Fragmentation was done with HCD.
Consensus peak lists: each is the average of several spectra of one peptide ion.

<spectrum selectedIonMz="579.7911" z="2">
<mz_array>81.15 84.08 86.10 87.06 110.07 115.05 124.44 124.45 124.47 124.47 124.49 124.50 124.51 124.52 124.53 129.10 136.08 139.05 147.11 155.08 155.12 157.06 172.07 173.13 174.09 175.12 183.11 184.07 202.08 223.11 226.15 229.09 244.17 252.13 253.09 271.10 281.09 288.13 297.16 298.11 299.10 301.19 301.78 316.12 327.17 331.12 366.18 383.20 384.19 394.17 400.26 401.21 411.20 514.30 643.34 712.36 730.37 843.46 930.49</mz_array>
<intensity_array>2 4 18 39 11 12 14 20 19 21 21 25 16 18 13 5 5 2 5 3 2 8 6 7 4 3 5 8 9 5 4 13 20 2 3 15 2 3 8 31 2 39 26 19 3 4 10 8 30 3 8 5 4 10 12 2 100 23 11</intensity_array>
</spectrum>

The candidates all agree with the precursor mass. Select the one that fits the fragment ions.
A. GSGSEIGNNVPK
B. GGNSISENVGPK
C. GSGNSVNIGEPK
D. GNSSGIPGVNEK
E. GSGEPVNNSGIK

GGNSISENVGPK, labeled B. Matched b and y ions per candidate: 3 for A, 12 for B, 5 for C, 3 for D and 3 for E.

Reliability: 99%
Marked peaks: y7 = 730.37 | y3 = 301.19 | a2 = 87.06 | b4-H2O = 298.11 | y8 = 843.46 | y2 = 244.17 | b4 = 316.12 | immonium L/I = 86.10 | b3 = 229.09 | b2 = 115.05 | y6 = 643.34 | y9 = 930.49 | y5 = 514.30 | internal-NS = 202.08 | y4 = 400.26 | internal-NS-H2O = 184.07 | internal-GN = 172.07 | y1-H2O = 129.10 | y1 = 147.11 | internal-SEN = 331.12 | immonium K-NH3 = 84.08 | b5-H2O = 411.20 | internal-NS-CO = 174.09 | y2-H2O = 226.15 | a4 = 288.13 | internal-GP = 155.08 | y7-H2O = 712.36 | b4-NH3 = 299.10